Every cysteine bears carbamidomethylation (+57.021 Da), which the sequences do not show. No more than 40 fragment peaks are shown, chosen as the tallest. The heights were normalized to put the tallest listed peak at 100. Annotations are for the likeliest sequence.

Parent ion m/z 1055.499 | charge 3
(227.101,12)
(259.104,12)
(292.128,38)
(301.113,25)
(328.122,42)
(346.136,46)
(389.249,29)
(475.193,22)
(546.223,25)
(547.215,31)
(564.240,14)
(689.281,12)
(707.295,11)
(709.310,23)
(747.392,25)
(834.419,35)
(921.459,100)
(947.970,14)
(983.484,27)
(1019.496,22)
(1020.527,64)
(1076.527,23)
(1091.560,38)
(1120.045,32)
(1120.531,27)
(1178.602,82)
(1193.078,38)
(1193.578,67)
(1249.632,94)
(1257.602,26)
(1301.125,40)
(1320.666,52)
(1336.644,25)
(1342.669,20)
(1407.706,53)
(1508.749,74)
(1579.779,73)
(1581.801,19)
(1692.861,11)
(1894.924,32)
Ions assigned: 389.25: y3, 747.39: y6, 834.42: y7, 921.46: y8, 1020.53: y9, 1091.56: y10, 1178.60: y11, 1249.63: y12, 1320.67: y13, 1407.71: y14, 1508.75: y15, 1579.78: y16, 1692.86: y17, 1894.92: y19, 947.97: y19^2, 983.48: y20^2, 1193.08: y24^2, 1257.60: y25^2, 1301.13: y26^2, 1336.64: y27^2, 259.10: b3, 346.14: b4, 564.24: b6, 328.12: b4-H2O, 475.19: b5-H2O, 546.22: b6-H2O, 547.22: b6-NH3, 292.13: int GSF, 1193.58: y24^2 M+1
Top candidate: NSGSFASEFSNAASDIATSAASAVSSTQENKK
Estimated probability: 90%
Mods: none
Theoretical neutral mass: 3163.4542 Da
Share of listed intensity explained: 84%
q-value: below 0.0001
Protein: Receptor expression-enhancing protein (PTTT1_LOCUS26660, A0A8J9TNQ9)
Precursor neutral mass: 3163.475 Da
Residues whose order the peaks leave open: N1-G3, F9-A12, S14-D15, T27-E29, N30-K32

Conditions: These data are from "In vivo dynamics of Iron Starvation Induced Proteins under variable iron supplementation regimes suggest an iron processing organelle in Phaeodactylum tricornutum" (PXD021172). Source organism: Phaeodactylum tricornutum. The sample: material: cells. Digestion of the proteins employed trypsin. Measurements were performed with Q Exactive Plus as the instrument.